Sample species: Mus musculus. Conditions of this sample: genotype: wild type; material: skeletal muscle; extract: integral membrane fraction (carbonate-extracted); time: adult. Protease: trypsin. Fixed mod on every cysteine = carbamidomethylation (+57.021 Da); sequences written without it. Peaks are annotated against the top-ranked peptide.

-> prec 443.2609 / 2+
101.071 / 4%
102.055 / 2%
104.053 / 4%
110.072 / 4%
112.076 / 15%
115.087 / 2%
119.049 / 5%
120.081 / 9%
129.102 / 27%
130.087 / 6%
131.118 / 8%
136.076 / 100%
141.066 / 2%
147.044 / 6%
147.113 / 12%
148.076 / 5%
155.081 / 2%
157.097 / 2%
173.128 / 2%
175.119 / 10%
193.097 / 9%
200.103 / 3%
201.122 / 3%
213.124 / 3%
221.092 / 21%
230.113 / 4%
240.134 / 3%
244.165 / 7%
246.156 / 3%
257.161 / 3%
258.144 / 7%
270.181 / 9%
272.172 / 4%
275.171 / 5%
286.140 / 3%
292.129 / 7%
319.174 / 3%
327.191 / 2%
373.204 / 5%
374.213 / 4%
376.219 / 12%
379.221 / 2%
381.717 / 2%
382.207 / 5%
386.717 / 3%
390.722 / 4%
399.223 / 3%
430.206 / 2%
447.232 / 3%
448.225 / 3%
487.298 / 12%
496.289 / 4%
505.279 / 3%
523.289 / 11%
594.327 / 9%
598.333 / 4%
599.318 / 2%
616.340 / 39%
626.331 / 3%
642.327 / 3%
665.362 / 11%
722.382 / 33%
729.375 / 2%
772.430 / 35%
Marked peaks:
175.119  y1 +R
246.156  y2 +A
374.213  y3 +Q
487.298  y4 +L
616.340  y5 +E
772.430  y6 +K(+27.99)
386.717  y6^2
270.181  b2 +IK(+27.99)
399.223  b3 +E
598.333  y5-H2O
599.318  y5-NH3
101.071  imm(Q)
102.055  imm(E)
Hits: {"IK(+27.99)ELQAR": "uncertain, 45%", "LK(+27.99)ELQAR": "uncertain, 45%"}
Precursor neutral mass: 884.507 Da